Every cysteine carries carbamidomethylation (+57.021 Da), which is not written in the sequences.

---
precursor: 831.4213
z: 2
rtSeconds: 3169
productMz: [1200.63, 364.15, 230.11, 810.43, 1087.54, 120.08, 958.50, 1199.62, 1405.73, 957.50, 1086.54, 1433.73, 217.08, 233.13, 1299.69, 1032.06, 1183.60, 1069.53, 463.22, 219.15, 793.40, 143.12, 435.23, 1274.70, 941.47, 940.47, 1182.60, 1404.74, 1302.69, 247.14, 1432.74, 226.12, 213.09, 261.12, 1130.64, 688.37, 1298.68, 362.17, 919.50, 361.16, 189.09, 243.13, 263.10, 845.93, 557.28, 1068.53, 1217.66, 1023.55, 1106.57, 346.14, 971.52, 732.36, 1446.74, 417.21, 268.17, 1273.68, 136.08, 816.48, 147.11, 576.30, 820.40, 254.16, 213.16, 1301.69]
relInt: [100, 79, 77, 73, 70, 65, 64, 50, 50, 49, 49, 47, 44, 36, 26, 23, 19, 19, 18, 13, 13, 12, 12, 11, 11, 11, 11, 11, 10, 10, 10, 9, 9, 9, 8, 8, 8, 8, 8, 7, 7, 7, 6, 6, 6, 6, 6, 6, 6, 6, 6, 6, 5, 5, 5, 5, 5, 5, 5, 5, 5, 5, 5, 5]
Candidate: TDFVLEFPRPVMPN
Probability correct: 0.99
Alternatives: -
Modifications: none
Calculated monoisotopic mass: 1660.8283 Da
Precursor mass error: -0.2 ppm
Intensity explained: 53%
Observed mass: 1660.828 Da
Termini: one end was not made by the enzyme
Peak annotations:
- 230.11: y2
- 361.16: y3
- 557.28: y5
- 810.43: y7
- 957.50: y8
- 1086.54: y9
- 1199.62: y10
- 217.08: b2
- 364.15: b3
- 463.22: b4
- 576.30: b5
- 1301.69: b11
- 1432.74: b12
- 213.09: y2-NH3
- 793.40: y7-NH3
- 940.47: y8-NH3
- 1068.53: y9-H2O
- 1182.60: y10-NH3
- 346.14: b3-H2O
- 189.09: a2
- 435.23: a4
- 1404.74: a12
- 213.16: int. VL
- 219.15: int. FV-CO
- 243.13: int. LE
- 247.14: int. FV
- 254.16: int. PR
- 263.10: int. DF
- 362.17: int. DFV
- 120.08: immonium F
- 941.47: y8-NH3 M+1

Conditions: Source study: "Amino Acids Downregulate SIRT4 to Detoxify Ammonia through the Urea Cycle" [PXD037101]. Sample from Mus musculus. The study asks how amino acids regulate ammonia removal and shows that SIRT4 removes lysine carbamylation from ornithine transcarbamylase (OTC K307) to inactivate it. These two runs are carbamyl-lysine-enriched peptide analyses of mouse liver, used to screen for carbamylated proteins. Experimental condition: material: liver; extract: carbamyl-lysine peptide immunoenrichment. Proteins were cut into peptides with trypsin. Peptides were fragmented with HCD and the spectra were recorded on Orbitrap Fusion Lumos.